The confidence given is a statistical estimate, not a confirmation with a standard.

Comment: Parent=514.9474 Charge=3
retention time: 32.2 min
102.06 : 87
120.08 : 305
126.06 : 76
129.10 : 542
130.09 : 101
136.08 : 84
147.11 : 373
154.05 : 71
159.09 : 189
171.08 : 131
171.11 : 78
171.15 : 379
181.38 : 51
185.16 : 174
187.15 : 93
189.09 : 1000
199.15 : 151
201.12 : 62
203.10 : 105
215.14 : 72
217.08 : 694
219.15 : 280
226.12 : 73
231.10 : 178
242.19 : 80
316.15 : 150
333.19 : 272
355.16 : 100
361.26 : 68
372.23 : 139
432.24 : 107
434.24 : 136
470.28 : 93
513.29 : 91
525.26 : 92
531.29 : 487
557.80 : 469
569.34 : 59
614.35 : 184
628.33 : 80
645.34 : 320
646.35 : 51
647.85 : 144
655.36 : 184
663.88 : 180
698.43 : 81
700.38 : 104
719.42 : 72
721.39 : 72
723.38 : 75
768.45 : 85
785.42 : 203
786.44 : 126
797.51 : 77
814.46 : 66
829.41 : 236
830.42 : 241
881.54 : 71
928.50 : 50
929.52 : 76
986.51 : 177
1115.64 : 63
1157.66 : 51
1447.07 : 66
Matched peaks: 147.11 y1, 333.19 y2, 434.24 y3, 531.29 y4, 645.34 y5, 986.51 y8, 557.80 y9(2+), 614.35 y10(2+), 663.88 y11(2+), 217.08 b2, 316.15 b3, 785.42 b7, 129.10 y1-18, 130.09 y1-17, 655.36 y11-17(2+), 189.09 a2, 242.19 internal IK, 102.06 imm E, 159.09 imm W
Candidates, best first:
- SEVIKNNLNPTWK: very strong, 99%
Molecular formula: C69H111N19O21
Calculated monoisotopic mass: 1541.8202 Da
Share of listed intensity explained: 54%
Species: Homo sapiens

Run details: Biological source: Homo sapiens. The peptides result from digestion with trypsin. Fragmentation mode: HCD.